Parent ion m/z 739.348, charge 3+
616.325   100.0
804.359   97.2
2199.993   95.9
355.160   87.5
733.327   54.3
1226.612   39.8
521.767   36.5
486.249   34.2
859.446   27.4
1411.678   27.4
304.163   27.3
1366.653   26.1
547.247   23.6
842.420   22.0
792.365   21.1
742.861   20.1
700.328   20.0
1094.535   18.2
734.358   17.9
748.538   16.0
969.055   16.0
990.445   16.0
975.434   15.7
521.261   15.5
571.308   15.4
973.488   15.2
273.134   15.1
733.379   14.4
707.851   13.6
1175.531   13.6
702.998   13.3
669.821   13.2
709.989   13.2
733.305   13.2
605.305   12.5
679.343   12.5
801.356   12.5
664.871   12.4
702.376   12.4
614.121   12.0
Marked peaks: {"y2": 304.163, "y4": 547.247, "y5": 733.327, "y6": 804.359, "y7": 990.445, "y9": 1175.531, "b5": 616.325, "b7": 842.420, "b9 2+": 521.261, "b10-H2O": 1094.535, "int PEQ": 355.160}
Putative IDs:
1. HLAFFPEQAANWAWQDER 0.90
Theoretical neutral mass: 2215.0235 Da
Matched intensity: 44%
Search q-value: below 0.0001
Protein match: Methyltransferase (CCNA_01246, A0A0H3C7H4)
Position in protein: 103-120
Organism: Caulobacter vibrioides
Residues whose order the peaks leave open: H1-F5, P6-E7, Q8-A9, A10-N11, Q15-D16, E17-R18

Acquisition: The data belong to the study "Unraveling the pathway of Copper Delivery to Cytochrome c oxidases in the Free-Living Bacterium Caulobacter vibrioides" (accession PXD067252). The sample comes from Caulobacter vibrioides NA1000. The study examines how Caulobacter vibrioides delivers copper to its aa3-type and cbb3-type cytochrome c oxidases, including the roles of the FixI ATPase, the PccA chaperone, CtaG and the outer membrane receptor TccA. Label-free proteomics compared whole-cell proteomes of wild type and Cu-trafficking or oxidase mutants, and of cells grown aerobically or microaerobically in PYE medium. The sample: strain: NA1000; material: whole cells. For digestion, trypsin was used. Source instrument: timsTOF Pro.